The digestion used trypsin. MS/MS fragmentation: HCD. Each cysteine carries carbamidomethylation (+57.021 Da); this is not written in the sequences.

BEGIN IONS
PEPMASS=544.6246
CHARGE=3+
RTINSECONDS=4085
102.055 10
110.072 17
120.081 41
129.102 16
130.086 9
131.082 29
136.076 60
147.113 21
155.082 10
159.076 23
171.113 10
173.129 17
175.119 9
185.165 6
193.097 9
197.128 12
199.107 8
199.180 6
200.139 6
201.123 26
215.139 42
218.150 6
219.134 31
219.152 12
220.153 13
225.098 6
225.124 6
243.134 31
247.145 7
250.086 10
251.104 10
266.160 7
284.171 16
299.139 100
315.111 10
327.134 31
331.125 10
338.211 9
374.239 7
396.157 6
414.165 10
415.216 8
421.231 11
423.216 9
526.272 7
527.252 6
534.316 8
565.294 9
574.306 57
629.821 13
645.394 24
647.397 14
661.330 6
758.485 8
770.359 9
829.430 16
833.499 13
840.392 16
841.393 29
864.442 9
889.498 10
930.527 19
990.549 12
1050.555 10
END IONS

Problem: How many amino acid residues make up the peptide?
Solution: Residues: 14.

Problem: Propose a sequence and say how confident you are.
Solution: ELLEPGCSVLLHHK
Match probability: 0.99

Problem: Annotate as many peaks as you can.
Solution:
mz,ion
574.306,y10(2+)
215.139,a2
243.134,b2
147.113,y1
110.072,imm H
284.171,y2
129.102,y1-18
647.397,y5
629.821,y11-18(2+)
833.499,y7
421.231,y3
315.111,PGC internal
102.055,a1
1050.555,y9
565.294,y10-18(2+)
338.211,b3-18
130.086,y1-17
534.316,y4
266.160,y2-18
225.124,b2-18

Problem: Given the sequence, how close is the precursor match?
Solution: m/z (calc) = 544.6240; error = +1.1 ppm.

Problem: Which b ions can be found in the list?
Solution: b2.

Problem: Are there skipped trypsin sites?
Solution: There are none.

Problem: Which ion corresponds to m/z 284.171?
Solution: m/z 284.171 is assigned as y2, that is, the last 2 residues (HK), charge 1+.